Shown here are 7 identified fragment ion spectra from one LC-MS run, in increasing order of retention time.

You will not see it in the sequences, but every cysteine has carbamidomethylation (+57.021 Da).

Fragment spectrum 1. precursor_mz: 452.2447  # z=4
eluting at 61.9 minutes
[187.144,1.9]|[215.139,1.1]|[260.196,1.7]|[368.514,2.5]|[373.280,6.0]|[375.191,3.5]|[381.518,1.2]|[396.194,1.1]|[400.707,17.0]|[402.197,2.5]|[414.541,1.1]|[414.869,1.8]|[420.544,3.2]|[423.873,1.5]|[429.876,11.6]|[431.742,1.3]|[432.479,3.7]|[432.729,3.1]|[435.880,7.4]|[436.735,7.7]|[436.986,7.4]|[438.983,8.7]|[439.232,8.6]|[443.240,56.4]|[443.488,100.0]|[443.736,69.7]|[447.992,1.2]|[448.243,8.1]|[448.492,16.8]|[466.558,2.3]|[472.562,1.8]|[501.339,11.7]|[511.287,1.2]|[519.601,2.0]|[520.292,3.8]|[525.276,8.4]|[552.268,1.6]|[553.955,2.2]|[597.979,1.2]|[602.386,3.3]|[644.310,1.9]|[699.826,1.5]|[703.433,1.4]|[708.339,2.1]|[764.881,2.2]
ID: TLM(ox)HHIPEQTTQLLK [high]
Fragment annotation:
  260.20 y2
  373.28 y3
  187.14 y3(2+)
  501.34 y4
  602.39 y5
  703.43 y6
  215.14 b2
  375.19 b6(2+)
  552.27 b9(2+)
  368.51 b9(3+)
  402.20 b10(3+)
  435.88 b11(3+)
  553.96 b14(3+)
  520.29 y9-H2O(2+)
  644.31 b11-H2O(2+)
  708.34 b12-H2O(2+)
  764.88 b13-H2O(2+)
  447.99 parent-NH3(4+)

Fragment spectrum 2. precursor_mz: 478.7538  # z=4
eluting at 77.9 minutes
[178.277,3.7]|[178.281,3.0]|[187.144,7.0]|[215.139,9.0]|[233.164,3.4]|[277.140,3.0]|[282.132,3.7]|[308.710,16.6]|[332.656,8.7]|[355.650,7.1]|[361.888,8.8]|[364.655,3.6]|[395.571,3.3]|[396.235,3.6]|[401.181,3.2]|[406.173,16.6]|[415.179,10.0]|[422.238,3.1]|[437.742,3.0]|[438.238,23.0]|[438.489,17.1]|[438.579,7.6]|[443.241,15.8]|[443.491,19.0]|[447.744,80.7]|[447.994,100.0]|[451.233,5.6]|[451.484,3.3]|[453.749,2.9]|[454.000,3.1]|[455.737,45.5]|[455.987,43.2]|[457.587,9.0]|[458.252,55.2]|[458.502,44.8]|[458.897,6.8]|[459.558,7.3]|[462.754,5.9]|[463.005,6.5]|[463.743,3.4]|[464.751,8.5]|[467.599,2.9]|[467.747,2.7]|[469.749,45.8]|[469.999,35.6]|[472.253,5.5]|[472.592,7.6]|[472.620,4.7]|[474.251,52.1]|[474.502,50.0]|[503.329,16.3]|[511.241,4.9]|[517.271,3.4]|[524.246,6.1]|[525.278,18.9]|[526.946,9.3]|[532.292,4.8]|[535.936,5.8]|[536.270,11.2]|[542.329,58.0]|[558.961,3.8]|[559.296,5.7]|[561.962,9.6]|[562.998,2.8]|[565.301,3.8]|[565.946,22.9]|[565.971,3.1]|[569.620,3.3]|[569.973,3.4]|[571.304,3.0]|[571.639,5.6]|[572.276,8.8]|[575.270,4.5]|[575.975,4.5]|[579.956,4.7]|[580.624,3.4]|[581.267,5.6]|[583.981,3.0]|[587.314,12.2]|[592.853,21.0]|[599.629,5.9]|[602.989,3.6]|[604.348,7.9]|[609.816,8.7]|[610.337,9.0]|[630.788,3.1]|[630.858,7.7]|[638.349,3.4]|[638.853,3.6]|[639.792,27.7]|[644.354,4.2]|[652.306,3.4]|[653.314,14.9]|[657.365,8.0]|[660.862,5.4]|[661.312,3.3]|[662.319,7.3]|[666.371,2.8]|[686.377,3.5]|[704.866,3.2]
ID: SGHELGM(ox)TPLQELSLRK [high]
Fragment annotation:
  503.33 y4
  308.71 y5(2+)
  542.33 y9(2+)
  361.89 y9(3+)
  592.85 y10(2+)
  395.57 y10(3+)
  666.37 y11(2+)
  524.25 b5
  581.27 b6
  364.66 b7(2+)
  415.18 b8(2+)
  657.37 y11-H2O(2+)
  282.13 b6-H2O(2+)
  355.65 b7-H2O(2+)
  406.17 b8-H2O(2+)
  511.24 b10-H2O(2+)
  575.27 b11-H2O(2+)
  639.79 b12-H2O(2+)
  462.75 parent-CH4SO(4+)
  474.25 parent-H2O(4+)
  474.50 parent-NH3(4+)
  463.01 parent-CH4SO(4+) 13C

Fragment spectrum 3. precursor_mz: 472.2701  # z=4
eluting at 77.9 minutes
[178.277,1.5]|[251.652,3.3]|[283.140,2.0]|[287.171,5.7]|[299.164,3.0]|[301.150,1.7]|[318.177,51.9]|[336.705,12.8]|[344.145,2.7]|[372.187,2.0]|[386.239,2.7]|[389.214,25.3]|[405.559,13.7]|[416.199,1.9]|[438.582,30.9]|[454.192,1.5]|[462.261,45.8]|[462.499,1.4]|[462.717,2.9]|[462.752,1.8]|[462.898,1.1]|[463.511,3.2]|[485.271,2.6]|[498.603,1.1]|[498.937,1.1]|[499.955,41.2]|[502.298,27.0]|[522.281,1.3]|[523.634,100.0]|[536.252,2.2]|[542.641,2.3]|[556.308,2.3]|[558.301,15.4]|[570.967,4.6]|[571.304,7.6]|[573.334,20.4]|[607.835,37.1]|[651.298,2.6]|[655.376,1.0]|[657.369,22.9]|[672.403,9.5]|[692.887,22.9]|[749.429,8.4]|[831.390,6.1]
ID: ELRQHGPPSIVVAIAGNK [high]
Fragment annotation:
  318.18 y3
  389.21 y4
  502.30 y5
  251.65 y5(2+)
  573.33 y6
  287.17 y6(2+)
  672.40 y7
  336.71 y7(2+)
  386.24 y8(2+)
  558.30 b10(2+)
  607.84 b11(2+)
  405.56 b11(3+)
  657.37 b12(2+)
  438.58 b12(3+)
  692.89 b13(2+)
  462.26 b13(3+)
  749.43 b14(2+)
  499.96 b14(3+)
  523.63 b15(3+)
  542.64 b16(3+)
  301.15 y3-NH3
  372.19 y4-NH3
  485.27 y5-NH3
  556.31 y6-NH3
  655.38 y7-NH3

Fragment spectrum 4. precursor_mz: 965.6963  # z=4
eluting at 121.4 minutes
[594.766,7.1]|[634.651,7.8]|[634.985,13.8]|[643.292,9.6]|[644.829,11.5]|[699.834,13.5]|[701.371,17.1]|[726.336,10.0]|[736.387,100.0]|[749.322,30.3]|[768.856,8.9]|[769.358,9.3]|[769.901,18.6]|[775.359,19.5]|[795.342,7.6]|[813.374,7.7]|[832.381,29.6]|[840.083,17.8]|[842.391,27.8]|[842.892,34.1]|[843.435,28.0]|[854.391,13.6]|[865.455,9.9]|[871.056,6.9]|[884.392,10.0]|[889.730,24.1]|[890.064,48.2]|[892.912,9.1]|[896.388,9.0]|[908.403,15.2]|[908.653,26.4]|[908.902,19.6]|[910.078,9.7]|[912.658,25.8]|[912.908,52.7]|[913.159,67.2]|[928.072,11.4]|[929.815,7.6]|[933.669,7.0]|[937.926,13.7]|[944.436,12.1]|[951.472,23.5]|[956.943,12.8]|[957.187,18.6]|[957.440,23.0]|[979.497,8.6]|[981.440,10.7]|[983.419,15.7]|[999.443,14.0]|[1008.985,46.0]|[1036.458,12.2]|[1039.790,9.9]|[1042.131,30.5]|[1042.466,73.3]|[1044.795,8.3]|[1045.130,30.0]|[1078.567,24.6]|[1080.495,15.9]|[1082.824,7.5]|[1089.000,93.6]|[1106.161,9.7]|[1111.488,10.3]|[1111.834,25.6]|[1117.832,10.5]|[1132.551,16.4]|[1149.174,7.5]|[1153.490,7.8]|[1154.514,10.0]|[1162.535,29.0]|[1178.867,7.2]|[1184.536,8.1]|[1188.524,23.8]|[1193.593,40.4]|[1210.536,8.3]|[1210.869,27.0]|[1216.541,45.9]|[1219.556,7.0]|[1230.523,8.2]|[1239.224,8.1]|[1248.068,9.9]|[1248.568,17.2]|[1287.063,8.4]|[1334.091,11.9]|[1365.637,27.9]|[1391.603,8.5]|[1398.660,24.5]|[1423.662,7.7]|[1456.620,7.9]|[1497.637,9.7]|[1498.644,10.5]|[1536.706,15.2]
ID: IVWESLHNVDGDGNFCDSEFHLRPPSDPETVYK [very high]
Fragment annotation:
  736.39 y6
  1132.55 y10
  644.83 y11(2+)
  701.37 y12(2+)
  769.90 y13(2+)
  843.44 y14(2+)
  951.47 y16(2+)
  634.65 y16(3+)
  1008.99 y17(2+)
  1089.00 y18(2+)
  726.34 y18(3+)
  1162.54 y19(2+)
  775.36 y19(3+)
  1219.56 y20(2+)
  813.37 y20(3+)
  1248.07 y21(2+)
  832.38 y21(3+)
  1334.09 y23(2+)
  889.73 y23(3+)
  1391.60 y24(2+)
  928.07 y24(3+)
  1044.80 y27(3+)
  1154.51 y30(3+)
  1216.54 y31(3+)
  912.66 y31(4+)
  865.46 b7
  979.50 b8
  1078.57 b9
  1193.59 b10
  1365.64 b12
  1536.71 b14
  768.86 b14(2+)
  842.39 b15(2+)
  910.08 b23(3+)
  1042.13 b27(3+)
  1080.50 y18-NH3(2+)
  634.99 y16(3+) 13C
  769.36 b14(2+) 13C
  842.89 b15(2+) 13C
  890.06 y23(3+) 13C
  912.91 y31(4+) 13C
  913.16 y31(4+) 13C2
  1042.47 b27(3+) 13C
  1045.13 y27(3+) 13C
  1248.57 y21(2+) 13C

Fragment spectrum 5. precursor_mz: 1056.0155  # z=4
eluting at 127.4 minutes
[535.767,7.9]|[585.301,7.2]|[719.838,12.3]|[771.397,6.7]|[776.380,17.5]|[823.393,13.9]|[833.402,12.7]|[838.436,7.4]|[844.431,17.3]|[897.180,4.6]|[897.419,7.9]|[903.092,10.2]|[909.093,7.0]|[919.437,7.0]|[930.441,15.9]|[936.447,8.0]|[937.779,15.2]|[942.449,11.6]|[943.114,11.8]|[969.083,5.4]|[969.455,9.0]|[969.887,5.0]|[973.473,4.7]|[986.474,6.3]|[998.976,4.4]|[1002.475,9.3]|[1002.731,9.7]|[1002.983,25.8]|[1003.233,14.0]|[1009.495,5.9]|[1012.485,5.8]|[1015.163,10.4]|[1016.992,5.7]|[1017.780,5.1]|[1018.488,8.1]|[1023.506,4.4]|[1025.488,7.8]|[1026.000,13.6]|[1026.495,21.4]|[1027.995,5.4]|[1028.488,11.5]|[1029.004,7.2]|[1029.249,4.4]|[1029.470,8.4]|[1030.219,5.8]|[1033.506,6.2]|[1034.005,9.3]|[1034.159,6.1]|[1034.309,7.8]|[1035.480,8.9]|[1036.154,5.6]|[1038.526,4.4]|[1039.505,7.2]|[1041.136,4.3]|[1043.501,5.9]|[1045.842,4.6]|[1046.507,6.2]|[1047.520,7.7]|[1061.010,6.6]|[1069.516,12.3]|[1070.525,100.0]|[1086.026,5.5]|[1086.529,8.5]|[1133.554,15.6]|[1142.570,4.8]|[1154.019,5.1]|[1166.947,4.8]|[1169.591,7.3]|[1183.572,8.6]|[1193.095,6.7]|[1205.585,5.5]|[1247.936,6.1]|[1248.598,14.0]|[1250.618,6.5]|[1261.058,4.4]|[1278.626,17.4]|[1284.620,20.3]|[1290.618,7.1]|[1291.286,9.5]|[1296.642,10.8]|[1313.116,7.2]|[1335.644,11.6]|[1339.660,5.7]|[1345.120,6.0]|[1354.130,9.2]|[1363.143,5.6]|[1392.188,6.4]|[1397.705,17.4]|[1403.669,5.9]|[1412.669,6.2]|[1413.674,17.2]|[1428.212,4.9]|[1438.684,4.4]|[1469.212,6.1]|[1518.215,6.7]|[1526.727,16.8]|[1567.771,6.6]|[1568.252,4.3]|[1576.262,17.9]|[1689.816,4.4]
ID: ITHQEVDSRDWALNGNTLSLDEETVIDVPEPYNHVSK [very high]
Fragment annotation:
  844.43 y7
  973.47 y8
  1070.53 y9
  535.77 y9(2+)
  1169.59 y10
  585.30 y10(2+)
  1284.62 y11
  1397.71 y12
  1086.03 y19(2+)
  1142.57 y20(2+)
  1193.10 y21(2+)
  1278.63 y23(2+)
  1335.64 y24(2+)
  1392.19 y25(2+)
  1133.55 y30(3+)
  1247.94 y33(3+)
  1290.62 y34(3+)
  1002.48 y35(4+)
  823.39 b7
  719.84 b12(2+)
  776.38 b13(2+)
  833.40 b14(2+)
  969.46 b17(2+)
  1026.00 b18(2+)
  1069.52 b19(2+)
  1183.57 b21(2+)
  1363.14 b24(2+)
  909.09 b24(3+)
  1412.67 b25(2+)
  1469.21 b26(2+)
  1526.73 b27(2+)
  1576.26 b28(2+)
  1033.51 y18-H2O(2+)
  1034.01 y18-NH3(2+)
  1016.99 b18-H2O(2+)
  1061.01 b19-NH3(2+)
  1354.13 b24-H2O(2+)
  1403.67 b25-H2O(2+)
  1518.22 b27-NH3(2+)
  1002.73 y35(4+) 13C
  1002.98 y35(4+) 13C2
  1003.23 y35(4+) 13C3
  1026.50 b18(2+) 13C
  1086.53 y19(2+) 13C

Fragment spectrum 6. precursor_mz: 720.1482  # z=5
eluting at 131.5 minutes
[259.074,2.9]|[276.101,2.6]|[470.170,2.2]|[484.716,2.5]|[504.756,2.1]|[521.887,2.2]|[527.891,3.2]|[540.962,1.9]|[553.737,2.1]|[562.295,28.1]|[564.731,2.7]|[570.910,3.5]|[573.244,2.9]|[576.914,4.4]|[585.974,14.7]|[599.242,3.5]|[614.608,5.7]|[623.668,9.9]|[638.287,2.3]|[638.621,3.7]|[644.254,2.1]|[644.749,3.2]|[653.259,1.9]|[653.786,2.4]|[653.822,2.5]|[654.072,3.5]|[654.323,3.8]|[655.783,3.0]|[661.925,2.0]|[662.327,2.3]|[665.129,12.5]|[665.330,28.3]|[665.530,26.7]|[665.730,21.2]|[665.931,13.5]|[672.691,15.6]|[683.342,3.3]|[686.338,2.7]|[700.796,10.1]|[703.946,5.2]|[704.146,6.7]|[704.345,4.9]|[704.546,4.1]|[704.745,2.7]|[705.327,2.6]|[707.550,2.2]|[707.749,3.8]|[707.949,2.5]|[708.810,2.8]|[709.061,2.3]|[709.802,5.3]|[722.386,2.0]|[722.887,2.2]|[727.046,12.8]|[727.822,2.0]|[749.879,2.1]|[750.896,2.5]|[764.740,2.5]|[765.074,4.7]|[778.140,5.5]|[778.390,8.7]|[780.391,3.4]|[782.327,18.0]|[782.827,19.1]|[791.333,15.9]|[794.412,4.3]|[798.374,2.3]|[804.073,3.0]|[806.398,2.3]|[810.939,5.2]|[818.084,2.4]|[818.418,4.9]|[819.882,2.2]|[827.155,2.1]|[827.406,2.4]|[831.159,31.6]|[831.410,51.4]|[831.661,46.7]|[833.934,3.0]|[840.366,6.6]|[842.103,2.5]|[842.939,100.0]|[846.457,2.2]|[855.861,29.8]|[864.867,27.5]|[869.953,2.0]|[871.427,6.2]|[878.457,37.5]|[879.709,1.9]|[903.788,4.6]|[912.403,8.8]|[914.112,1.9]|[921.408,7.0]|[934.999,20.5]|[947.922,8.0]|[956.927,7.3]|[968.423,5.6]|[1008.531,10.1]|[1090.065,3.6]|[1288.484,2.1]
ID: QM(ox)PDNRVQCCLYFIAPSGHGLKPLDIEFM(ox)K [very high]
Fragment annotation:
  683.34 y5
  798.37 y6
  504.76 y8(2+)
  722.39 y12(2+)
  750.90 y13(2+)
  794.41 y14(2+)
  842.94 y15(2+)
  562.30 y15(3+)
  878.46 y16(2+)
  585.97 y16(3+)
  935.00 y17(2+)
  623.67 y17(3+)
  1008.53 y18(2+)
  672.69 y18(3+)
  1090.07 y19(2+)
  727.05 y19(3+)
  764.74 y20(3+)
  818.08 y21(3+)
  871.43 y22(3+)
  914.11 y23(3+)
  665.13 y28(5+)
  276.10 b2
  573.24 b9(2+)
  653.26 b10(2+)
  709.80 b11(2+)
  791.33 b12(2+)
  864.87 b13(2+)
  921.41 b14(2+)
  956.93 b15(2+)
  665.33 y5-H2O
  810.94 y15-CH4SO(2+)
  833.93 y15-H2O(2+)
  846.46 y16-CH4SO(2+)
  259.07 b2-NH3
  470.17 b4-H2O
  840.37 b7-NH3
  968.42 b8-NH3
  484.72 b8-NH3(2+)
  564.73 b9-NH3(2+)
  1288.48 b10-NH3
  644.25 b10-H2O(2+)
  644.75 b10-NH3(2+)
  700.80 b11-H2O(2+)
  782.33 b12-H2O(2+)
  782.83 b12-NH3(2+)
  855.86 b13-H2O(2+)
  912.40 b14-H2O(2+)
  947.92 b15-H2O(2+)
  722.89 y12(2+) 13C
  765.07 y20(3+) 13C
  818.42 y21(3+) 13C

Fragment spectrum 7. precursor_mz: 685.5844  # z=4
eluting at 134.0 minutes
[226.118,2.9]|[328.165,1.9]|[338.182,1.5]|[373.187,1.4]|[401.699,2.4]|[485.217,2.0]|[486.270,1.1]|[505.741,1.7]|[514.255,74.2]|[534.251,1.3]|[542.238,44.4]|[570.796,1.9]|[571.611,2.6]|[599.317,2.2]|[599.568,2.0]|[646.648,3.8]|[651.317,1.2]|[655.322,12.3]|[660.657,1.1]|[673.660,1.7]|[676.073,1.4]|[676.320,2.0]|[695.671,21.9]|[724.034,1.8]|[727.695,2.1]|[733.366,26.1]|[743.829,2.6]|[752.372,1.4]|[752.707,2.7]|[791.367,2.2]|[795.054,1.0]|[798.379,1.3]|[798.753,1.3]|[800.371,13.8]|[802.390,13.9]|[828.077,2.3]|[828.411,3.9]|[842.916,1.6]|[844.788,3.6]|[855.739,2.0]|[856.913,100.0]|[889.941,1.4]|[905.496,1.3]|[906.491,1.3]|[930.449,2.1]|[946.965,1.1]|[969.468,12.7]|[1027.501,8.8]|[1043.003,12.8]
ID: YHQFIVECHGNTLLPQFLGM(ox)YR [very high]
Fragment annotation:
  338.18 y2
  485.22 y3
  542.24 y4
  655.32 y5
  328.17 y5(2+)
  802.39 y6
  401.70 y6(2+)
  930.45 y7
  1027.50 y8
  514.26 y8(2+)
  570.80 y9(2+)
  743.83 b12(2+)
  800.37 b13(2+)
  856.91 b14(2+)
  571.61 b14(3+)
  969.47 b16(2+)
  646.65 b16(3+)
  1043.00 b17(2+)
  695.67 b17(3+)
  733.37 b18(3+)
  752.37 b19(3+)
  855.74 b21(3+)
  505.74 y8-NH3(2+)
  791.37 b13-H2O(2+)
  226.12 internal PQ
  373.19 internal PQF
  486.27 internal LPQF
  752.71 b19(3+) 13C

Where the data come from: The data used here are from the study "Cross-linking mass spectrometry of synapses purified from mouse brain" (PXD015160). Organism of origin: Mus musculus. Sample conditions: material: hippocampal synaptosomes; treatment: DSSO cross-linking. Enzymatic digestion was performed using trypsin. Instrument = LTQ Orbitrap; fragmentation = CID.